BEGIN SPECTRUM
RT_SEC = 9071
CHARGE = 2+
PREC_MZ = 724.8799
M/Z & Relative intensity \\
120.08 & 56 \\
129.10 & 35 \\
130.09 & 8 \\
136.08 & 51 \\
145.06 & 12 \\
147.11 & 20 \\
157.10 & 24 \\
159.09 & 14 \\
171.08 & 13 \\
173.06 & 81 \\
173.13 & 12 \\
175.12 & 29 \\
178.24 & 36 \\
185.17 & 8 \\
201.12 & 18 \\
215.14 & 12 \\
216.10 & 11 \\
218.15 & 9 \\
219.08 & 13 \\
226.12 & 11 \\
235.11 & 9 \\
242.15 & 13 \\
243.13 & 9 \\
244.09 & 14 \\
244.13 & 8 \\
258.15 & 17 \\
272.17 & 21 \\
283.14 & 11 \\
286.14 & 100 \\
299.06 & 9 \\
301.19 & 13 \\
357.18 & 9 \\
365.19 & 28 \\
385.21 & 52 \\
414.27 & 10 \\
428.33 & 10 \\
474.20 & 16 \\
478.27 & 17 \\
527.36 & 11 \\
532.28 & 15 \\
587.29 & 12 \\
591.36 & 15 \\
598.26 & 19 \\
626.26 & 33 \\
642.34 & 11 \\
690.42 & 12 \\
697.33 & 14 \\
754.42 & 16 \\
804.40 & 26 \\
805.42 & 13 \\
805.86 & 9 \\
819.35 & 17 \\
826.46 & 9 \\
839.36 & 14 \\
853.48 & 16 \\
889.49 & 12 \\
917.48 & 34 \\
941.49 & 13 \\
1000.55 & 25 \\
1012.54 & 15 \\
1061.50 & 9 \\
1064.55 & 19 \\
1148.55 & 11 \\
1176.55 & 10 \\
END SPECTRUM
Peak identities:
147.11,y1 +K
218.15,y2 +A
365.19,y3 +M[+15.9949]
478.27,y4 +I
591.36,y5 +L
754.42,y6 +Y
917.48,y7 +Y
1064.55,y8 +F
173.06,b1 +[+43.0058]-E
286.14,b2 +L
385.21,b3 +V
532.28,b4 +F
129.10,y1-18
130.09,y1-17
201.12,y2-17
301.19,y3-64
414.27,y4-64
527.36,y5-64
690.42,y6-64
853.48,y7-64
1000.55,y8-64
145.06,a1
258.15,a2
219.08,int. M[+15.9949]A
474.20,int. FYY
587.29,int. FYYL
120.08,immonium F
136.08,immonium Y
Best candidate: [+43.0058]-ELVFYYLIM[+15.9949]AK
ID confidence: good, 90%
Monoisotopic mass: 1447.7421 Da
Error: +2.2 ppm
Share of listed intensity explained: 59%
Backbone bonds with an ion: 10 of 10
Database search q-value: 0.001
Measured neutral mass: 1447.745 Da

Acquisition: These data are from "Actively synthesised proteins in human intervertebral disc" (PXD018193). Source organism: Homo sapiens. Sample details: material: nucleus pulposus; clinical group: adolescent idiopathic scoliosis (young, non-degenerated); treatment: ex vivo explant culture with heavy arginine and lysine in hypoxia (1% oxygen); time: 7 days; medium: arginine- and lysine-free alpha-MEM with 10% dialysed FBS, Arg6 and Lys4. The proteins were cleaved with trypsin. The fragmentation method was HCD, and the measurements were made on Orbitrap Fusion Lumos.